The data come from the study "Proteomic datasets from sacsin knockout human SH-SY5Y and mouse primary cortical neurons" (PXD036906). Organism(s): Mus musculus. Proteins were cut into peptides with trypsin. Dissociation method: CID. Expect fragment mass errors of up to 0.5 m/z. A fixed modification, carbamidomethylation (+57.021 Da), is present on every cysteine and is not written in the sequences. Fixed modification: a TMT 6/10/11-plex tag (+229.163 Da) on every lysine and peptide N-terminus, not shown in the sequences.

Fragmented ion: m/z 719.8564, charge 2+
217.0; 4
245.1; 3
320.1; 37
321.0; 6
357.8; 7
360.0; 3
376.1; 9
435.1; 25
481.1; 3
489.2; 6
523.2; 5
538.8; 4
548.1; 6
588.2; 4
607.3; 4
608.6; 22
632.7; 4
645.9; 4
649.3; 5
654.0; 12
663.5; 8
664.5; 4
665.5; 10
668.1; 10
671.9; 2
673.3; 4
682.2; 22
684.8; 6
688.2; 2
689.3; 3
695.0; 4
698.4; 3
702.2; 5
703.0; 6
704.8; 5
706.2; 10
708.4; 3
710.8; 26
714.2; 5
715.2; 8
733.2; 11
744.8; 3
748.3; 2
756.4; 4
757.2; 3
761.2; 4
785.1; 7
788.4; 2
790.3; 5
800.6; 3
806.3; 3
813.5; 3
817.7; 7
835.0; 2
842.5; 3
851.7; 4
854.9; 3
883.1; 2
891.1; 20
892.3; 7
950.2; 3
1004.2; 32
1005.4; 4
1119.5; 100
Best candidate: GSDPFGTLDPFG
Conf.: confident, 99%
Could also be: none
Modified residues: only the fixed ones | Elemental formula: C63[13C]4H96N13[15N]O21 | Monoisotopic mass: 1437.6979 Da | Mass error: +0.2 ppm | Intensity explained: 54% | Bond coverage: 6 of 11 | From protein: Epidermal growth factor receptor substrate 15-like 1 (Eps15l1, Q60902) | Location: 718-729 | Species: Mus musculus | Neutral mass: 1437.698 Da | Stretches of unproven order: G1-D3, P4-F5, P10-G12
Labelled peaks:
217.0; 4 unassigned
245.1; 3 unassigned
320.1; 37 y(3)
321.0; 6 unassigned
357.8; 7 unassigned
360.0; 3 unassigned
376.1; 9 unassigned
435.1; 25 y(4)
481.1; 3 unassigned
489.2; 6 b(3)
523.2; 5 unassigned
538.8; 4 unassigned
548.1; 6 y(5)
588.2; 4 unassigned
607.3; 4 unassigned
608.6; 22 unassigned
632.7; 4 unassigned
645.9; 4 unassigned
649.3; 5 y(6)
654.0; 12 unassigned
663.5; 8 unassigned
664.5; 4 unassigned
665.5; 10 unassigned
668.1; 10 unassigned
671.9; 2 unassigned
673.3; 4 unassigned
682.2; 22 unassigned
684.8; 6 unassigned
688.2; 2 y(7)-18
689.3; 3 unassigned
695.0; 4 unassigned
698.4; 3 unassigned
702.2; 5 unassigned
703.0; 6 unassigned
704.8; 5 unassigned
706.2; 10 y(7)
708.4; 3 unassigned
710.8; 26 precursor-18^2
714.2; 5 unassigned
715.2; 8 b(5)-18
733.2; 11 b(5)
744.8; 3 unassigned
748.3; 2 unassigned
756.4; 4 unassigned
757.2; 3 unassigned
761.2; 4 unassigned
785.1; 7 unassigned
788.4; 2 unassigned
790.3; 5 b(6)
800.6; 3 unassigned
806.3; 3 unassigned
813.5; 3 unassigned
817.7; 7 unassigned
835.0; 2 unassigned
842.5; 3 unassigned
851.7; 4 unassigned
854.9; 3 unassigned
883.1; 2 unassigned
891.1; 20 b(7)
892.3; 7 unassigned
950.2; 3 unassigned
1004.2; 32 b(8)
1005.4; 4 b(8) M+1
1119.5; 100 b(9)